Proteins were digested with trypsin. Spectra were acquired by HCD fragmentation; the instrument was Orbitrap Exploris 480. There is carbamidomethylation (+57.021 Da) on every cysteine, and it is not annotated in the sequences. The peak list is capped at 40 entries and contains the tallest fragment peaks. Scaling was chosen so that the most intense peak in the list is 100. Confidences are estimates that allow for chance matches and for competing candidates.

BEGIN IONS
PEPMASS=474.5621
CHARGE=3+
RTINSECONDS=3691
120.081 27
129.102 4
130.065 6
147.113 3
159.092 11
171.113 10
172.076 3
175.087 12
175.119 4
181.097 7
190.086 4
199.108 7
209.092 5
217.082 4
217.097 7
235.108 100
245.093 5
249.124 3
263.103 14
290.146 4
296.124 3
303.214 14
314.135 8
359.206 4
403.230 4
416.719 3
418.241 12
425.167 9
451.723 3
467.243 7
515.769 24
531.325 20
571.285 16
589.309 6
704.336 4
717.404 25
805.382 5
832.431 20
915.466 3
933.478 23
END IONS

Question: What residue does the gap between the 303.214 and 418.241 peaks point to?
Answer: Observed difference: 115.027. Matching residue: aspartate (D). Residue mass: 115.027.

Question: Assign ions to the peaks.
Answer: 147.113 y1 | 303.214 y2 | 418.241 y3 | 531.325 y4 | 717.404 y5 | 359.206 y5^2+ | 832.431 y6 | 416.719 y6^2+ | 933.478 y7 | 467.243 y7^2+ | 515.769 y8^2+ | 263.103 b2 | 129.102 y1-H2O | 915.466 y7-H2O | 571.285 y9-H2O^2+ | 245.093 b2-H2O | 235.108 a2 | 171.113 internal PT-CO | 181.097 internal PT-H2O | 199.108 internal PT | 217.082 internal TD | 296.124 internal PTD-H2O | 314.135 internal PTD | 120.081 imm(F) | 159.092 imm(W)

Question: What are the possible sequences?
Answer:
  DFEPTDWLDRK, 99%

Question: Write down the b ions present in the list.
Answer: b2.

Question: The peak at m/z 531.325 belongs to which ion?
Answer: You are looking at y4 at m/z 531.325, which corresponds to the last 4 residues (LDRK), charge 1+.